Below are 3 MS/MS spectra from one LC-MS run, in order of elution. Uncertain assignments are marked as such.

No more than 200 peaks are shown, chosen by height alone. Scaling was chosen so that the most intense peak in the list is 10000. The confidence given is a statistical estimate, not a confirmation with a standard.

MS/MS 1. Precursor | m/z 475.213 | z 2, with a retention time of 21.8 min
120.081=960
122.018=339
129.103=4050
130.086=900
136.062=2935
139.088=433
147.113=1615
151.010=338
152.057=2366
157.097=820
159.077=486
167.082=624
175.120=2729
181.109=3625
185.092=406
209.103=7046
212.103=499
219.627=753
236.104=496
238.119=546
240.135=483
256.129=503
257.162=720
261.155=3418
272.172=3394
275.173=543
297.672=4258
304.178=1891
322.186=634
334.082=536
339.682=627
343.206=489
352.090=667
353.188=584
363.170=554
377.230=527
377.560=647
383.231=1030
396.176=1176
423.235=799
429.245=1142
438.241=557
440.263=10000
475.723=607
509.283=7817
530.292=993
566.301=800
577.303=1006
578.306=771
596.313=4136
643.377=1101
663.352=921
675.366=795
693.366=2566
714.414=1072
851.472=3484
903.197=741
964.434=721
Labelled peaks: 159.077 b2, 175.120 y1, 238.119 b3-H2O, 256.129 b3, 272.172 y2, 334.082 internal-PSS(ph)-H2O, 343.206 y3, 352.090 internal-PSS(ph), 396.176 y7(2+), 423.235 y4-NH3, 440.263 y4, 509.283 y5-H3PO4, 596.313 y6-H3PO4, 693.366 y7-H3PO4
Likeliest peptide: SAPSS(ph)PAPR
Match confidence: 95%

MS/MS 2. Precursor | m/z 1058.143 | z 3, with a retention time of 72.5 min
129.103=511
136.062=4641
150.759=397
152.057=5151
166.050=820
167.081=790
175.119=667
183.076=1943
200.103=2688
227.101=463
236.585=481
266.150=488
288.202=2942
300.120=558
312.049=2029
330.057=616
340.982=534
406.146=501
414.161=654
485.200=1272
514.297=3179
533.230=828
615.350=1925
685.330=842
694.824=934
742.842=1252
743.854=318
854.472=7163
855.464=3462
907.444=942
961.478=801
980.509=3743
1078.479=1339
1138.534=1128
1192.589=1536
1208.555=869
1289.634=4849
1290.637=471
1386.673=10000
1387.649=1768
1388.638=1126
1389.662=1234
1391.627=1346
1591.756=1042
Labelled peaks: 175.119 y1, 183.076 b2-NH3, 200.103 b2, 227.101 internal-PE, 288.202 y2, 300.120 internal-PSD, 414.161 internal-PSDN, 485.200 internal-PSDNA, 514.297 y4, 615.350 y5, 742.842 y14(2+), 854.472 y8, 980.509 y10-H3PO4, 1192.589 y12-H3PO4
Likeliest peptide: AQPSDNAPEKGNKS(ph)PSPPPDGS(ph)PAATPEIR
Match confidence: 50%
Could also be: AQPSDNAPEKGNKSPS(ph)PPPDGS(ph)PAATPEIR (30%); AQPS(ph)DNAPEKGNKSPSPPPDGS(ph)PAATPEIR (10%)
The fragments leave the site open.

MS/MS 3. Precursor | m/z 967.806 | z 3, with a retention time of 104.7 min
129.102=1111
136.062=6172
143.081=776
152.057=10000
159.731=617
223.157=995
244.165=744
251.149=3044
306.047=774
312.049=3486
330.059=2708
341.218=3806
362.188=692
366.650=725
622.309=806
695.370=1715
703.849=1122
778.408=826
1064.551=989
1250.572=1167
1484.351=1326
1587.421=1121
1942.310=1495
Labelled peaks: 129.102 y1-H2O, 223.157 a2, 244.165 y2, 251.149 b2, 341.218 y3, 695.370 y6
Likeliest peptide: HLEELEEKSAT(ph)PPPAEPASLPQEPPK
Match confidence: 40%
Could also be: HLEELEEKS(ph)ATPPPAEPASLPQEPPK (10%); HLEELEEKSATPPPAEPAS(ph)LPQEPPK (10%); anything else (40%)
The fragments leave the site open.

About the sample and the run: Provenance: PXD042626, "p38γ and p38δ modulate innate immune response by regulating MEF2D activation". The sample under study is from Mus musculus. Digestion: trypsin. MS/MS acquired on Q Exactive HF.